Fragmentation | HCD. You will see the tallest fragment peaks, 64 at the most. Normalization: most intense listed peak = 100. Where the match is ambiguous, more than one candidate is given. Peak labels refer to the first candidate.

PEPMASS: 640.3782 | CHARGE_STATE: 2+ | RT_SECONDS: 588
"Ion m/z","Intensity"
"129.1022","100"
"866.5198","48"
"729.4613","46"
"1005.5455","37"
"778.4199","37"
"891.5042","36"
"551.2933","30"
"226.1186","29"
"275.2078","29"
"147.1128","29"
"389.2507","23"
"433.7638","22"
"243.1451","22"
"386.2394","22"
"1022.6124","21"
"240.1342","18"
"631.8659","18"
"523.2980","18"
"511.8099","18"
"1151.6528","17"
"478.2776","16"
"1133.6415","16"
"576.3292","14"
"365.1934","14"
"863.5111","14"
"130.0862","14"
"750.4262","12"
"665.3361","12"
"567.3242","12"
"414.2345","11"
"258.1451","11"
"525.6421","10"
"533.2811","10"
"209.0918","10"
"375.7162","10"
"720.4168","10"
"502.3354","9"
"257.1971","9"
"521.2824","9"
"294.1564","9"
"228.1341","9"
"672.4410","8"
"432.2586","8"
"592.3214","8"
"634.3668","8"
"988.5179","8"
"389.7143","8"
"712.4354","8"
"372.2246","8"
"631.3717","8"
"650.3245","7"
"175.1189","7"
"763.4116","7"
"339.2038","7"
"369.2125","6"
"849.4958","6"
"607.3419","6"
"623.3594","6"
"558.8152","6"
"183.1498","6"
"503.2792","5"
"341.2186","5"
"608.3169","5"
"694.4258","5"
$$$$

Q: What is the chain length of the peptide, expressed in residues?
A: Length: 12 residues.

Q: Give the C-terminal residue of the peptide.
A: Lysine, written K.

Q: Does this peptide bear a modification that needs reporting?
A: No, none.

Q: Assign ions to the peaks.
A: y1-H2O = 129.1022, y1-NH3 = 130.0862, y1 = 147.1128, IN internal = 228.1341, b2-H2O = 240.1342, NK internal = 243.1451, y2-H2O = 257.1971, b2 = 258.1451, y2 = 275.2078, GVH internal = 294.1564, LIN internal = 341.2186, HGGL internal = 365.1934, y3-NH3 = 372.2246, a4 = 386.2394, y3 = 389.2507, b8++ = 389.7143, b4 = 414.2345, y8++ = 433.7638, y4 = 502.3354, b10++ = 503.2792, y10++ = 511.8099, a5 = 523.2980, b5-H2O = 533.2811, b5 = 551.2933, b11-NH3++ = 558.8152, b11++ = 567.3242, y11++ = 576.3292, b6 = 608.3169, p-H2O++ = 631.3717, p-NH3++ = 631.8659, b7 = 665.3361, y6 = 672.4410, y7-NH3 = 712.4354, y7 = 729.4613, a8 = 750.4262, b8 = 778.4199, y8-NH3 = 849.4958, a9 = 863.5111, y8 = 866.5198, b9 = 891.5042, b10-NH3 = 988.5179, b10 = 1005.5455, y10 = 1022.6124, b11 = 1133.6415, y11 = 1151.6528

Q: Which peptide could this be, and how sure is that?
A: KEGVHGGLINKK
Certainty: very strong

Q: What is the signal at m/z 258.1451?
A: The m/z 258.1451 peak is b2, meaning the first 2 residues (KE), charge 1+.